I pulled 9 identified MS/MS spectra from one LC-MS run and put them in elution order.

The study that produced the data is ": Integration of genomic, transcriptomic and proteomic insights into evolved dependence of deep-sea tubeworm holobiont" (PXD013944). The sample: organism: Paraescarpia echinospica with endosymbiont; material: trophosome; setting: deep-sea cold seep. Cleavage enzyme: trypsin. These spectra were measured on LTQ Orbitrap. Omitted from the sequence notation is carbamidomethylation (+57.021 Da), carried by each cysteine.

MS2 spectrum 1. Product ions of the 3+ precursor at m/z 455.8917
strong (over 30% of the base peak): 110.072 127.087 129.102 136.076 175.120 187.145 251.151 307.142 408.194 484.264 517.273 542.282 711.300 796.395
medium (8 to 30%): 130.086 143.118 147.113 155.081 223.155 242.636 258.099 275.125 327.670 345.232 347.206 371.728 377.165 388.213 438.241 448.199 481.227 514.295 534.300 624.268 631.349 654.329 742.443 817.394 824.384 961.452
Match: GPLHHISSETCK
Probability correct: 99%
Chemical formula: C57H92N18O19S
Theoretical neutral mass: 1364.6507 Da
Cleavage: one end was not made by the enzyme
Ions assigned:
| m/z | ion |
|---|---|
| 110.072 | immonium H |
| 127.087 | a2 |
| 129.102 | y1-H2O |
| 130.086 | y1-NH3 |
| 147.113 | y1 |
| 155.081 | b2 |
| 307.142 | y2 |
| 388.213 | internal LHH |
| 408.194 | y3 |
| 481.227 | y8++ |
| 542.282 | b5 |
| 624.268 | y5 |
| 711.300 | y6 |
| 824.384 | y7 |
| 961.452 | y8 |

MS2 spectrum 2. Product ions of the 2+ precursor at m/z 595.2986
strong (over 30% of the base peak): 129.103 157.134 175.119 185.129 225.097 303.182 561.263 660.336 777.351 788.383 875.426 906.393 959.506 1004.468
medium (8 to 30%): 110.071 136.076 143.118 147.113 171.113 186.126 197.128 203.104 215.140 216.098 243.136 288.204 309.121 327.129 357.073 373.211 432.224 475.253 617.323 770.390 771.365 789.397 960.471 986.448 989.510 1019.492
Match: ALESQVEEQR via the M+1 peak
Probability correct: 99%
Chemical formula: C48H81N15O20
Theoretical neutral mass: 1187.5782 Da
Ions assigned:
| m/z | ion |
|---|---|
| 157.134 | a2 |
| 175.119 | y1 |
| 185.129 | b2 |
| 215.140 | internal LE-CO |
| 216.098 | internal SQ |
| 243.136 | internal LE |
| 303.182 | y2 |
| 432.224 | y3 |
| 561.263 | y4 |
| 660.336 | y5 |
| 770.390 | y6-H2O |
| 771.365 | y6-NH3 |
| 788.383 | y6 |
| 875.426 | y7 |
| 986.448 | y8-H2O |
| 1004.468 | y8 |

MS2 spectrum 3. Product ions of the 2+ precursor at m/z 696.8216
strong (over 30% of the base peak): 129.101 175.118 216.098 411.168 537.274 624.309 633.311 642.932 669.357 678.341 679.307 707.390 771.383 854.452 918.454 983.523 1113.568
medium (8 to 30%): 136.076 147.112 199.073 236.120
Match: TNEEFFSSM(+15.99)KR via the M+1 peak
Probability correct: 99%
Chemical formula: C59H90N16O21S
Theoretical neutral mass: 1390.6187 Da
Ions assigned:
| m/z | ion |
|---|---|
| 175.118 | y1 |
| 199.073 | b2-NH3 |
| 216.098 | b2 |
| 537.274 | y4 |
| 624.309 | y5 |
| 771.383 | y6 |
| 854.452 | y7-CH4SO |
| 918.454 | y7 |

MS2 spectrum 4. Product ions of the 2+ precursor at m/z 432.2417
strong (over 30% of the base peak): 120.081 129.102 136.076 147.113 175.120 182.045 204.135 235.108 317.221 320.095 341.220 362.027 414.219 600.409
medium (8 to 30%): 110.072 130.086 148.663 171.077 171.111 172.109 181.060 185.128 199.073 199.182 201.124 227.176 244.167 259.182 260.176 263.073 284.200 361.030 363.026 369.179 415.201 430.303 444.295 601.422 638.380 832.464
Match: DM(+15.99)GLLIGK via the M+1 peak
Probability correct: 99%
Chemical formula: C37H67N9O12S
Theoretical neutral mass: 861.4630 Da
Ions assigned:
| m/z | ion |
|---|---|
| 129.102 | y1-H2O |
| 130.086 | y1-NH3 |
| 147.113 | y1 |
| 199.073 | b2-CH4SO |
| 204.135 | y2 |
| 263.073 | b2 |
| 284.200 | internal GLL |
| 317.221 | y3 |
| 320.095 | b3 |
| 369.179 | b4-CH4SO |
| 430.303 | y4 |
| 600.409 | y6 |

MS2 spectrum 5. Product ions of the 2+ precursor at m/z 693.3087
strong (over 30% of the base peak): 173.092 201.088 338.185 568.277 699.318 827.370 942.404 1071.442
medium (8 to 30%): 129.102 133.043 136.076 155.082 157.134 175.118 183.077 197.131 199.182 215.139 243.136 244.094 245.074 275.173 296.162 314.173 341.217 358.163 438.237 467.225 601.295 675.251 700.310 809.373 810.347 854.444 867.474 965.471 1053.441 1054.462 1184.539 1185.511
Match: EAIEDQMTEYR via the M+1 peak
Probability correct: 99%
Chemical formula: C57H89N15O23S
Theoretical neutral mass: 1383.5976 Da
Ions assigned:
| m/z | ion |
|---|---|
| 136.076 | immonium Y |
| 173.092 | a2 |
| 175.118 | y1 |
| 183.077 | b2-H2O |
| 201.088 | b2 |
| 215.139 | internal IE-CO |
| 243.136 | internal IE |
| 244.094 | internal DQ |
| 296.162 | b3-H2O |
| 314.173 | b3 |
| 338.185 | y2 |
| 358.163 | internal IED |
| 467.225 | y3 |
| 568.277 | y4 |
| 699.318 | y5 |
| 809.373 | y6-H2O |
| 810.347 | y6-NH3 |
| 827.370 | y6 |
| 942.404 | y7 |
| 1053.441 | y8-H2O |
| 1071.442 | y8 |
| 1184.539 | y9 |

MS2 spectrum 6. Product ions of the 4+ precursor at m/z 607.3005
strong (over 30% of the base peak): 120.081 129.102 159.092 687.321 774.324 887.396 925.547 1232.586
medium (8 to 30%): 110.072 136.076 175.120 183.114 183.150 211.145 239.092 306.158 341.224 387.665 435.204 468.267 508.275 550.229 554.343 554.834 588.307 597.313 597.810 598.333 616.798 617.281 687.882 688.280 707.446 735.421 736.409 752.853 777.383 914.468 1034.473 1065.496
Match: KVEQLHWGGGTPTFISHDEMR via the M+1 peak
Probability correct: 99%
Chemical formula: C107H161N31O32S
Theoretical neutral mass: 2424.1645 Da
Ions assigned:
| m/z | ion |
|---|---|
| 110.072 | immonium H |
| 120.081 | immonium F |
| 159.092 | immonium W |
| 175.120 | y1 |
| 211.145 | b2-NH3 |
| 306.158 | y2 |
| 387.665 | y6++ |
| 435.204 | y3 |
| 550.229 | y4 |
| 588.307 | b11-H2O++ |
| 597.313 | b11++ |
| 597.810 | b11++ isotope |
| 616.798 | y10++ |
| 687.321 | y12-NH3++ |
| 735.421 | b6 |
| 752.853 | y14++ |
| 774.324 | y6 |
| 887.396 | y7 |
| 1034.473 | y8 |
| 1232.586 | y10 |

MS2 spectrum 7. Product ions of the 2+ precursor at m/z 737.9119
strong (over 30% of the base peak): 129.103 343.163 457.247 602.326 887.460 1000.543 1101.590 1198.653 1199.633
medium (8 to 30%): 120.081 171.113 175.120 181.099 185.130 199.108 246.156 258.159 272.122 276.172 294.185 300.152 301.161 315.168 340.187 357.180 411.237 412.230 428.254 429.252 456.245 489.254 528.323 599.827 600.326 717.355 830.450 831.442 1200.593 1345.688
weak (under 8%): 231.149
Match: KFPTIGLDINEAR via the M+1 peak
Probability correct: 99%
Chemical formula: C66H108N18O20
Theoretical neutral mass: 1472.7987 Da
Ions assigned:
| m/z | ion |
|---|---|
| 120.081 | immonium F |
| 171.113 | internal IG |
| 175.120 | y1 |
| 181.099 | internal PT-H2O |
| 199.108 | internal PT |
| 246.156 | y2 |
| 258.159 | b2-H2O |
| 276.172 | b2 |
| 343.163 | internal DIN |
| 357.180 | internal INE |
| 456.245 | internal LDIN |
| 457.247 | b4-NH3 |
| 599.827 | y11++ |
| 600.326 | y11++ isotope |
| 602.326 | y5 |
| 717.355 | y6 |
| 830.450 | y7 |
| 887.460 | y8 |
| 1000.543 | y9 |
| 1101.590 | y10 |
| 1198.653 | y11 |

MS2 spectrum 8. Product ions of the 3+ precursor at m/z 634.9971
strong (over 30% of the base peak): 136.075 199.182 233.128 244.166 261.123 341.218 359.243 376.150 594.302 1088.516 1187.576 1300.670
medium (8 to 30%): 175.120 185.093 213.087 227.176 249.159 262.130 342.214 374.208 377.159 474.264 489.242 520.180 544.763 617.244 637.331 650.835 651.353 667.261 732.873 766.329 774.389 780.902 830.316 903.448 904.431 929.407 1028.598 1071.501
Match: ILDPYIVGQEHYDIAR via the M+1 peak
Probability correct: 99%
Chemical formula: C87H132N22O26
Theoretical neutral mass: 1900.9683 Da
Ions assigned:
| m/z | ion |
|---|---|
| 136.075 | immonium Y |
| 175.120 | y1 |
| 185.093 | internal DP-CO |
| 199.182 | a2 |
| 213.087 | internal DP |
| 227.176 | b2 |
| 233.128 | internal PY-CO |
| 261.123 | internal PY |
| 342.214 | y3-NH3 |
| 359.243 | y3 |
| 374.208 | internal PYI |
| 376.150 | internal DPY |
| 474.264 | y4 |
| 544.763 | y9++ |
| 594.302 | y10++ |
| 637.331 | y5 |
| 650.835 | y11++ |
| 774.389 | y6 |
| 780.902 | y13++ |
| 903.448 | y7 |
| 1071.501 | y9-NH3 |
| 1088.516 | y9 |
| 1187.576 | y10 |
| 1300.670 | y11 |

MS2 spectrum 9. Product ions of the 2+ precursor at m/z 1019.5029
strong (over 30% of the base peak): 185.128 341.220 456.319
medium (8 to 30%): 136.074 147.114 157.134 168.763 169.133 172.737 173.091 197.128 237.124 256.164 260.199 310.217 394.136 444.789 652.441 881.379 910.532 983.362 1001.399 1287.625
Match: ALATYDDFDDGSNPVPVIK via the M+1 peak
Probability correct: 90%
Chemical formula: C91H137N21O32
Theoretical neutral mass: 2035.9739 Da
Ions assigned:
| m/z | ion |
|---|---|
| 136.074 | immonium Y |
| 147.114 | y1 |
| 157.134 | a2 |
| 169.133 | internal PV-CO |
| 173.091 | internal AT |
| 185.128 | b2 |
| 197.128 | internal PV |
| 256.164 | b3 |
| 260.199 | y2 |
| 456.319 | y4 |
| 652.441 | y6 |
| 910.532 | y9 |